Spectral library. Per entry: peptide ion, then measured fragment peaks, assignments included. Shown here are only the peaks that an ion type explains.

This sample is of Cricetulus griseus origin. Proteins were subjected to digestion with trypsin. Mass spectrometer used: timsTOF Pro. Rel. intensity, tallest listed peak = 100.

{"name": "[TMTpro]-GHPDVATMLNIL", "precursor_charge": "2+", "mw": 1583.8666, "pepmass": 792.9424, "moz": [110.072,499.293,548.283,711.372,810.439,881.480,964.498,982.529,1113.559,1226.631,1340.688,1584.876], "rel": [59,34,20,30,35,59,100,76,46,40,42,50], "ion": ["imm. H","b(2)","b(8)-H2O 2+","b(4)","b(5)","b(6)","b(7)-H2O","b(7)","b(8)","b(9)","b(10)","precursor"]}
How sure: very high